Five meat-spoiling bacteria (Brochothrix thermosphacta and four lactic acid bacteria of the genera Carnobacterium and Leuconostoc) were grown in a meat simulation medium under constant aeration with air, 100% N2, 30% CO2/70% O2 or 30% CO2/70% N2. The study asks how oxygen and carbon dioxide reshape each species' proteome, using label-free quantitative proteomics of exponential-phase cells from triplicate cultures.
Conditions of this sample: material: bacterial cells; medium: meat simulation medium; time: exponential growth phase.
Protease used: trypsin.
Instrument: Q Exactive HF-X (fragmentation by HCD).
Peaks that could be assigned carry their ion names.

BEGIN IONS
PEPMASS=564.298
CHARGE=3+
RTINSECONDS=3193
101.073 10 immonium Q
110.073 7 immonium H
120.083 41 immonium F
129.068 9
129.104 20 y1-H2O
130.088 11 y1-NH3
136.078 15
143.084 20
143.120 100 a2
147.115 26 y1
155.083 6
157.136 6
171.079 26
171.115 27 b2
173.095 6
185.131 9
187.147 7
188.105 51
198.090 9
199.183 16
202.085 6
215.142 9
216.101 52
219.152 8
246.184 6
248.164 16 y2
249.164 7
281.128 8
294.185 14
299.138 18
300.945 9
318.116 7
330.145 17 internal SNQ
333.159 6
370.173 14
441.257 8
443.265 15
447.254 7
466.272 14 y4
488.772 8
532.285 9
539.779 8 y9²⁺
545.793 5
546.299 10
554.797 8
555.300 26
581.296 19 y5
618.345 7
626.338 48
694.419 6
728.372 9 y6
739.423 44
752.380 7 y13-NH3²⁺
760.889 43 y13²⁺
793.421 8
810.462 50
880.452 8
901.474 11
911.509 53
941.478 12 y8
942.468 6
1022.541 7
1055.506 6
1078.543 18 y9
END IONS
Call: AVSNQIHNVFDAFTK
Estimated confidence: secure
PTMs: none
Formula: C76H115N21O23
Calculated monoisotopic mass: 1689.8475 Da
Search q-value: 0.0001
Residues whose order the peaks leave open: A1-V2, S3-I6, N8-V9, A12-F13
Probably mixed in: NTTAIANFFK [z=2] - b2 216.101, y2 294.185, y3 441.257, y4 555.300, y5 626.338, y6 739.423, y7 810.462, y8 911.509